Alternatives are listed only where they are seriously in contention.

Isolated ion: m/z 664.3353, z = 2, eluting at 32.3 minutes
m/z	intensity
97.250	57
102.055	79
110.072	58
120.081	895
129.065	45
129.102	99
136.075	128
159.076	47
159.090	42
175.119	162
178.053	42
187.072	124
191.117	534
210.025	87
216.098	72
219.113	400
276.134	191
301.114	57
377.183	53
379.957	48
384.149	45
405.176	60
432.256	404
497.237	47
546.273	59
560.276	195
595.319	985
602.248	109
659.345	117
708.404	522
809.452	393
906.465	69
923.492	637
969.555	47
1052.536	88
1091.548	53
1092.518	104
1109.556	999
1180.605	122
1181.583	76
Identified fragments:
175.119,y1+
432.256,y4+
595.319,y5+
708.404,y6+
809.452,y7+
923.492,y8+
1052.536,y9+
1109.556,y10+
1180.605,y11+
219.113,b2+
276.134,b3+
405.176,b4+
906.465,y8-NH3+
1091.548,y10-H2O+
546.273,y10-H2O++
191.117,a2+
377.183,a4+
129.065,internal AG
159.076,internal GE-CO
187.072,internal GE
216.098,internal NT
301.114,internal GEN
102.055,Imm-E
120.081,Imm-F
136.075,Imm-Y
Matches:
* FAGENTIYGSIR - confident
Calculated mass: 1326.6568 Da
Precursor mass error: -0.6 ppm
Matched intensity: 86%
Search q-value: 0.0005

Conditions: Protease used: trypsin. Which instrument? Q Exactive Plus.